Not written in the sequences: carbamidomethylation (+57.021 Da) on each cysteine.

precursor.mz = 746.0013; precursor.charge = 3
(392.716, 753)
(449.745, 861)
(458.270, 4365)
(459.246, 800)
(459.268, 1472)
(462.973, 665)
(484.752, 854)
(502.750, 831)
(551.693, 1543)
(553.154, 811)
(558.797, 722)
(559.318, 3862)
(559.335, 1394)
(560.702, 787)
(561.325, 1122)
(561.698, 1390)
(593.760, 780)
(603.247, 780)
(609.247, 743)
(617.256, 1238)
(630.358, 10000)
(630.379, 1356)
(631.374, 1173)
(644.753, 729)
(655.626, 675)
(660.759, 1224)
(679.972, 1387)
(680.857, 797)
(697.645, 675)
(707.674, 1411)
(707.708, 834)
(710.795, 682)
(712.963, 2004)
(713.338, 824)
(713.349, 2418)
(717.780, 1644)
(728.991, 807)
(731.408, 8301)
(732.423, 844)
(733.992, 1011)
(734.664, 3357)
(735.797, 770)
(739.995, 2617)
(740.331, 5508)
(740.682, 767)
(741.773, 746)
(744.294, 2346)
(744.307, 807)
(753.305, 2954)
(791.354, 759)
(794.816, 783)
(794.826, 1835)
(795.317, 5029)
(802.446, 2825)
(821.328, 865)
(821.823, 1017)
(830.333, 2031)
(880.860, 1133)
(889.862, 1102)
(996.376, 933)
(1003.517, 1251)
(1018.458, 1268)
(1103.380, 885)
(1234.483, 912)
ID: EAGLS[Phospho]QSHDDLSNATATPSVR 60%; else EAGLSQS[Phospho]HDDLSNATATPSVR 25%
Too few site-determining ions to place the modification firmly.
Species: Homo sapiens | Measured neutral mass: 2234.982 Da
Annotated peaks, taking the likeliest candidate:
y(8)-H2O^2+: 392.716
y(9)-H2O^2+: 449.745
y(4): 458.270
b(10)-H2O^2+: 551.693
y(11)^2+: 558.797
y(5): 559.318
b(10)^2+: 560.702
y(6): 630.358
b(12)^2+: 660.759
prec-H3PO4^3+: 713.338
b(13)^2+: 717.780
y(7): 731.408
prec-H2O^3+: 739.995
prec-NH3^3+: 740.331
b(14)-H2O^2+: 744.294
b(14)^2+: 753.305
b(15)-H2O^2+: 794.816
b(15)-NH3^2+: 795.317
y(8): 802.446
b(16)-H2O^2+: 830.333
b(17)-H2O^2+: 880.860
b(17)^2+: 889.862
y(10): 1003.517
y(19)^2+: 1018.458
b(10)-NH3: 1103.380

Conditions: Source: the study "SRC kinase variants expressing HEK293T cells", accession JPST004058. The sample was prepared from Homo sapiens. The sample: strain: HEK293T; material: cell lysate; extract: TiO2 phosphopeptide enrichment. Proteolytic enzyme: trypsin.